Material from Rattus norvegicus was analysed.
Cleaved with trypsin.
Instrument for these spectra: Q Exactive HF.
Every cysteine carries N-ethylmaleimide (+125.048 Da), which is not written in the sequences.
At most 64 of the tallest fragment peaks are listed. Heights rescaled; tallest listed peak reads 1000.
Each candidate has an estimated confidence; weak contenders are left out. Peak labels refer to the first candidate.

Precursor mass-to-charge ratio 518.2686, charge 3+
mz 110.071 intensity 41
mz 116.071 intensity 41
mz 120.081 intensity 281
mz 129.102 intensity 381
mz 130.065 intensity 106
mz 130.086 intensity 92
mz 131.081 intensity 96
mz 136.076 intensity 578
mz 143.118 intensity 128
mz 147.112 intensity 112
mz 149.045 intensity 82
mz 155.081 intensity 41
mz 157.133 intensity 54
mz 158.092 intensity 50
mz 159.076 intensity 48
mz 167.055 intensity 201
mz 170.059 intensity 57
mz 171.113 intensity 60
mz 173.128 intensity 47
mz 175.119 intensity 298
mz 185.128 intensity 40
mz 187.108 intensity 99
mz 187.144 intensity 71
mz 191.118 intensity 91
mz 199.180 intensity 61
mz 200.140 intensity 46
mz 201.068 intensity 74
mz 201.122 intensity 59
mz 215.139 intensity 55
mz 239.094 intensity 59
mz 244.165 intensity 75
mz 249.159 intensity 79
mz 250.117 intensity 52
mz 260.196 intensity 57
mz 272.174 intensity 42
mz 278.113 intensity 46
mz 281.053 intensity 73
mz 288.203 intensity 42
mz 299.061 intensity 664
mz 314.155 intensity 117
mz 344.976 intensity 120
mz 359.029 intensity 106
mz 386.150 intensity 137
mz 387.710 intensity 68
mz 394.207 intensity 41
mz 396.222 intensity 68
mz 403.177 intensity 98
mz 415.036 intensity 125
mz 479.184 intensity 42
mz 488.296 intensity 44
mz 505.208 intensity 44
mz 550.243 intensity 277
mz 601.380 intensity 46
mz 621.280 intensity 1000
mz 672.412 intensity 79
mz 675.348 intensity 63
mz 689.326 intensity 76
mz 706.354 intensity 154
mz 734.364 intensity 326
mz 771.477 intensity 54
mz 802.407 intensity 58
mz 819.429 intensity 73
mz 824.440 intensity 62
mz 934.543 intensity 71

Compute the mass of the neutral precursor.
The m/z less the proton mass (1.00728), all multiplied by 3, is 1551.784 Da.

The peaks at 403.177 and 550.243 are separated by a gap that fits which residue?
Here the gap is 147.066, a match for phenylalanine (F) with its residue mass of 147.068.

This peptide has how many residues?
Peptide length = 12 residues.

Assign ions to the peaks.
175.119 y1 | 403.177 y2 | 550.243 y3 | 621.280 y4 | 734.364 y5 | 706.354 b6 | 819.429 b7 | 158.092 y1-17 | 386.150 y2-17 | 689.326 b6-17 | 802.407 b7-17 | 157.133 int. LA-28 | 185.128 int. LA | 250.117 int. NY-28 | 278.113 int. NY | 120.081 imm F | 136.076 imm Y

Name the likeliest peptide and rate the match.
VKNYSNLLAFCR
Confidence: 98%
Probably mixed in: LYCIYVAIGQKR (3+), giving 488.296 y4 | 505.208 b3 | 601.380 y5 | 672.412 y6 | 934.543 y8